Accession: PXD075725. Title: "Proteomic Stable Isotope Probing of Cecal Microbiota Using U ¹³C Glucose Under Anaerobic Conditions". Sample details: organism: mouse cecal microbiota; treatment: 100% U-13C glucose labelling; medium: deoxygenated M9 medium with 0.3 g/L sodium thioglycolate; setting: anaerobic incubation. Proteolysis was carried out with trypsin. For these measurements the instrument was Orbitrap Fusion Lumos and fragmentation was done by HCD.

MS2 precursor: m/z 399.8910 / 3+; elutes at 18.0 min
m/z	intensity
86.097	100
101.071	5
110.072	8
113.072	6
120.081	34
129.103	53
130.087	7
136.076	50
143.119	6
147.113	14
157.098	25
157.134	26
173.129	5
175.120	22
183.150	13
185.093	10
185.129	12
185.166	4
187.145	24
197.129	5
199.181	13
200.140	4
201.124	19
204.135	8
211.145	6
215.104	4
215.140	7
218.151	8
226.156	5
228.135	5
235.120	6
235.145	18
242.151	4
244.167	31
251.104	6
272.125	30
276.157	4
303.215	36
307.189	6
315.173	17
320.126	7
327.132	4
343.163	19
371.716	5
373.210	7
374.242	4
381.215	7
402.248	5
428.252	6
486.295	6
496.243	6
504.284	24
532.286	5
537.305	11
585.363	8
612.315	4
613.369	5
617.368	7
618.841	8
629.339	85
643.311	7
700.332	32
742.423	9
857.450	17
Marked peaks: y1 +R at 175.120 | y2 +K at 303.215 | y4 +ND at 532.286 | y5 +P at 629.339 | y5^2+ at 315.173 | y6 +I at 742.423 | y6^2+ at 371.716 | y7 +D at 857.450 | b2 +IA at 185.129 | b3 +G at 242.151 | y5-NH3 at 612.315 | a2 at 157.134 | internal AGV at 228.135 | internal GVD at 272.125 | internal PND at 327.132 | internal AGVD at 343.163 | imm(L/I) at 86.097
Suggested sequence: IAGVDIPNDKR, probability 99%
PTMs: none
Bonds covered: 8 of 10
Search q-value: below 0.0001
Precursor neutral mass: 1196.651 Da